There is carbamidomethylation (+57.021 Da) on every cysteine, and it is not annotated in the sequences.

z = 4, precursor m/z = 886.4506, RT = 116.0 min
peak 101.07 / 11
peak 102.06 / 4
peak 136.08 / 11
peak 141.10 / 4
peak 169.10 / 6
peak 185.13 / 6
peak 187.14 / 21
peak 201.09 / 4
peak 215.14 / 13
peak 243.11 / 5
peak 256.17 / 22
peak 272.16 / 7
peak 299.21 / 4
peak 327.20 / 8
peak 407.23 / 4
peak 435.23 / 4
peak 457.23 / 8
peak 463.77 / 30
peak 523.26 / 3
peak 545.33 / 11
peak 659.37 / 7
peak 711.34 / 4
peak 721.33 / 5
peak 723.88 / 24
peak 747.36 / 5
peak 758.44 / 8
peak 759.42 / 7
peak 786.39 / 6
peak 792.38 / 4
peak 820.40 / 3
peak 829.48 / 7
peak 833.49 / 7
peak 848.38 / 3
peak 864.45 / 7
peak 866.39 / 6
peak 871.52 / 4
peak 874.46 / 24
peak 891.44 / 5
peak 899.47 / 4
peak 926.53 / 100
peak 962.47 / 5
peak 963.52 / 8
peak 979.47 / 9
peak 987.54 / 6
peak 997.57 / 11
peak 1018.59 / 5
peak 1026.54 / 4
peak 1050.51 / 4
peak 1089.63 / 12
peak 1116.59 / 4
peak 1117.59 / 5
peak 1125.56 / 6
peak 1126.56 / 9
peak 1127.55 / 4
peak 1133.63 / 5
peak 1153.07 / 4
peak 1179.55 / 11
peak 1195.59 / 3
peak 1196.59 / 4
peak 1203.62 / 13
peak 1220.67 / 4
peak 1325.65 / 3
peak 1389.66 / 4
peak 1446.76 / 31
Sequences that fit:
#1 TLGYSESQIAEIEAYAVGHGNLNQAPAVNPSTLK | 85%
Mods: none
Mass error: +1.2 ppm
Share of listed intensity explained: 56%
Bond coverage: 14 of 33
Measured neutral mass: 3541.773 Da
Order taken from the database: T1-L2, S5-E6, S7-Q8, I12-Q24, P30-K34
Matched peaks:
y5: 545.33
y6: 659.37
y7: 758.44
y8: 829.48
y9: 926.53
y9++: 463.77
y10: 997.57
y28++: 1446.76
b2: 215.14
b3: 272.16
b4: 435.23
b8: 866.39
b9: 979.47
b10: 1050.51
b11: 1179.55
b8-H2O: 848.38
a2: 187.14
a4: 407.23
int(AP-CO): 141.10
int(AP): 169.10
int(IA): 185.13
int(AE): 201.09
int(NQ): 243.11
imm(Q): 101.07
imm(E): 102.06
imm(Y): 136.08

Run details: The peptides come from proteins digested with trypsin. The measurements used Orbitrap Exploris 480 as the mass spectrometer and HCD for fragmentation.